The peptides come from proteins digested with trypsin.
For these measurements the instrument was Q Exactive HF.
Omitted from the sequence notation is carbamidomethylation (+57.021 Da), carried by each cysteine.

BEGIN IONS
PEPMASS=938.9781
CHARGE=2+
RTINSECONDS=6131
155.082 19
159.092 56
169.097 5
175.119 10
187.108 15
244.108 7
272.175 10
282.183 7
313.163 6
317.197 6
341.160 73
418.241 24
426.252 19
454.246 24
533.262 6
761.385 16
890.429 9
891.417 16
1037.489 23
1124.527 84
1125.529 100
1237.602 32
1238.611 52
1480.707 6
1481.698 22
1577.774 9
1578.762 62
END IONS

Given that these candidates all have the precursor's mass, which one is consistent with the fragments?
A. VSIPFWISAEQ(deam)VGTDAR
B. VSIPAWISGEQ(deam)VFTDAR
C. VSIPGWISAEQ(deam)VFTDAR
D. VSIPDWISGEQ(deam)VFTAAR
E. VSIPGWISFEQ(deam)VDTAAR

Result: E, VSIPGWISFEQ(deam)VDTAAR. Match counts for b and y ions: 4 for A, 4 for B, 7 for C, 6 for D and 12 for E.

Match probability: 0.95
Peak identities: 155.082 is internal-PG, 159.092 is W immonium, 169.097 is b2-H2O, 175.119 is y1, 187.108 is b2, 244.108 is internal-GW, 282.183 is b3-H2O, 317.197 is y3, 341.160 is internal-PGW, 418.241 is y4, 454.246 is internal-IPGW, 533.262 is y5, 761.385 is y7, 890.429 is y8, 1037.489 is y9, 1124.527 is y10, 1125.529 is y10 isotope, 1237.602 is y11, 1480.707 is y13, 1577.774 is y14